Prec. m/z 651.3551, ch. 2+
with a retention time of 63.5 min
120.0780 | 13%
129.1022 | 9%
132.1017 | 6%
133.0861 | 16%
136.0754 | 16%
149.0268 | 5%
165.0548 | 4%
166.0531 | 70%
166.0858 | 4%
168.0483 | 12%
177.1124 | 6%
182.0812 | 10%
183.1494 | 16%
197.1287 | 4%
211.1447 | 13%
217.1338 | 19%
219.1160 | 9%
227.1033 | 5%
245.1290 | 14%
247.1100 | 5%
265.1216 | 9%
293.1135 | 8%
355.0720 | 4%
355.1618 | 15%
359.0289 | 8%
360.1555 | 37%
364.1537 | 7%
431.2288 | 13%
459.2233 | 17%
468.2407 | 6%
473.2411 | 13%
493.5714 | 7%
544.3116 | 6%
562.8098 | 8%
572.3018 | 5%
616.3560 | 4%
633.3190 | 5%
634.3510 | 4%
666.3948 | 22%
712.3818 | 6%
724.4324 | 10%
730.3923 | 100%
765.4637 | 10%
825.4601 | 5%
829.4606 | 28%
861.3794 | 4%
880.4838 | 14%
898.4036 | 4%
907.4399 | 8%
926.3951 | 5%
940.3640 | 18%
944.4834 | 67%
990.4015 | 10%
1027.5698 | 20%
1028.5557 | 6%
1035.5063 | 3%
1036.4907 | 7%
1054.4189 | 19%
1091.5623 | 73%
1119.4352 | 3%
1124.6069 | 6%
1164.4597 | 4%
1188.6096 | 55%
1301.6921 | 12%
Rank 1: LPFDVPRLPTM[Oxidation]
Certainty: very high, 99%
Modified residues: oxidation on M11
Formula: C60H96N14O16S
Calculated mass: 1300.6849 Da
Precursor error: +8.2 ppm
Intensity explained: 66%
Backbone bonds with an ion: 8 of 10
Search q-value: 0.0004
Organism: Homo sapiens
Order not shown by the fragments: P6-R7, P9-T10
Interpreted peaks: {"y1+": 166.0531, "y3+": 364.1537, "y6+": 730.3923, "y7+": 829.4606, "y8+": 944.4834, "y9+": 1091.5623, "y10+": 1188.6096, "b2+": 211.1447, "b4+": 473.2411, "b5+": 572.3018, "b7+": 825.4601, "y4-H2O+": 459.2233, "y6-CH4SO+": 666.3948, "y6-H2O+": 712.3818, "y7-CH4SO+": 765.4637, "y8-CH4SO+": 880.4838, "y10-CH4SO+": 1124.6069, "a2+": 183.1494, "a5+": 544.3116, "precursor+": 1301.6921, "VP internal": 197.1287, "PF-CO internal": 217.1338, "PF internal": 245.1290, "PFD internal": 360.1555, "Imm-F": 120.0780}

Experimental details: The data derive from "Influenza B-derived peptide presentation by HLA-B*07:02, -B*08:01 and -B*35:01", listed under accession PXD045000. In terms of species, the sample is from Homo sapiens. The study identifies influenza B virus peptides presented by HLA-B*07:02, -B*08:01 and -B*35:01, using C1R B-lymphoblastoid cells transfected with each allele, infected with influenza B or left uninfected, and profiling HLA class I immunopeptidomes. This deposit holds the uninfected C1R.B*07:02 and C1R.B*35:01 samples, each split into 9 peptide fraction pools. Sample details: strain: C1R.B*35:01; material: B-lymphoblastoid cells; genotype: transfected with HLA-B*35:01; treatment: uninfected; extract: HLA class I peptides immunopurified with W6/32 antibody; fraction: pool 9. No protease digestion was performed before the peptides were measured. The instrument in this experiment was Q Exactive.